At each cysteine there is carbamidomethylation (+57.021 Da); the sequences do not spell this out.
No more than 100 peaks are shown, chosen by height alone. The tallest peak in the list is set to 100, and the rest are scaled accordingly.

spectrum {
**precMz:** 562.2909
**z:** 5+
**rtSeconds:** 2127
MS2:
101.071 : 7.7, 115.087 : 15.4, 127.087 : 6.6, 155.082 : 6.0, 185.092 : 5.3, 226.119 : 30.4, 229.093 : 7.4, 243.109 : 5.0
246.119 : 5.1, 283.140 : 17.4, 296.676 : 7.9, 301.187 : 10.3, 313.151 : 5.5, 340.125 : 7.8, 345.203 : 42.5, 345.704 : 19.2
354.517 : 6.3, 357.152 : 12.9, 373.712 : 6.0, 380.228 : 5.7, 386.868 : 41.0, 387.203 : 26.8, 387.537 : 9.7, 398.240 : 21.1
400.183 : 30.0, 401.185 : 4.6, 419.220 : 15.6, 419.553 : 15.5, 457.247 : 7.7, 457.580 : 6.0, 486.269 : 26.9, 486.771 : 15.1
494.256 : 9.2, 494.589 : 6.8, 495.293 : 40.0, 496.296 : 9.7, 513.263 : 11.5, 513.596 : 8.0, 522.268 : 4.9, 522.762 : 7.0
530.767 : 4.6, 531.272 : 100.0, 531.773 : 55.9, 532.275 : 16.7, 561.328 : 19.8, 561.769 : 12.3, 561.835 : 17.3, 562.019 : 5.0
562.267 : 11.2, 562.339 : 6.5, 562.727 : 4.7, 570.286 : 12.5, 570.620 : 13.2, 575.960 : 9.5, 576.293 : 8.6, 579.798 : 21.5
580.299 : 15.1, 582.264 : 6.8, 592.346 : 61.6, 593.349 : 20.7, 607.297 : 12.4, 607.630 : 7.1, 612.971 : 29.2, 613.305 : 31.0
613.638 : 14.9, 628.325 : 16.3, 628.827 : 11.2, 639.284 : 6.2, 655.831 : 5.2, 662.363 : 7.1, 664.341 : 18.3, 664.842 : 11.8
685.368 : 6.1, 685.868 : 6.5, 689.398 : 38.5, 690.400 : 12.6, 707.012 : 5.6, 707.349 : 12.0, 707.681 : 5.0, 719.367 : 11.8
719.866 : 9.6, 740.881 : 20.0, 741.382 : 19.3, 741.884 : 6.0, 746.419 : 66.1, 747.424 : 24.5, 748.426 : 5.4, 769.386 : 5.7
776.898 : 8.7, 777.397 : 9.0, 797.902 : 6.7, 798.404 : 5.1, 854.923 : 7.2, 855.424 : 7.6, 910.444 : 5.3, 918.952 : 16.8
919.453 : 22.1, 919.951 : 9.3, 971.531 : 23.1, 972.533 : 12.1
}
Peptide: SPQSPPGKPQGPPPQGGNQPQGPPPPPGK
Certainty: 99%
Share of listed intensity explained: 68%
Bonds covered: 17 of 28
Protein match: Basic salivary proline-rich protein 1 (PRB1, P04280)
Neutral mass: 2806.418 Da
Order not fixed by the main ion series: S1-P2, P5-G11, P14-Q15, P20-Q21, P27-K29
What each peak is: imm(Q) (101.071), internal PG-CO (127.087), internal PG (155.082), b2 (185.092), internal PQ (226.119), internal GGN (229.093), internal NQ (243.109), internal PQG (283.140), y6 2+ (296.676), y3 (301.187), b3 (313.151), y7 2+ (345.203), y7 2+ isotope (345.704), internal QGGN (357.152), y8 2+ (373.712), y4-H2O (380.228), y4 (398.240), b4 (400.183), b4 isotope (401.185), y10 2+ (486.269), y10 2+ isotope (486.771), y5 (495.293), y5 isotope (496.296), b11-H2O 2+ (522.268), b11-NH3 2+ (522.762), b11 2+ (531.272), b11 2+ isotope (531.773), b11 2+ 2nd isotope (532.275), b12 2+ (579.798), b12 2+ isotope (580.299), internal PQGGNQ (582.264), y6 (592.346), y6 isotope (593.349), b13 2+ (628.325), b13 2+ isotope (628.827), y14-NH3 2+ (655.831), y14 2+ (664.341), y14 2+ isotope (664.842), y7 (689.398), y7 isotope (690.400), b15 2+ (740.881), b15 2+ isotope (741.382), b15 2+ 2nd isotope (741.884), y8 (746.419), y8 isotope (747.424), y8 2nd isotope (748.426), b16 2+ (769.386), y16 2+ (776.898), y16 2+ isotope (777.397), b17 2+ (797.902), b17 2+ isotope (798.404), b18 2+ (854.923), b18 2+ isotope (855.424), b19-NH3 2+ (910.444), b19 2+ (918.952), b19 2+ isotope (919.453), b19 2+ 2nd isotope (919.951), y10 (971.531), y10 isotope (972.533)

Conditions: The sample derives from Homo sapiens. Protease: trypsin. Precursors were fragmented using HCD.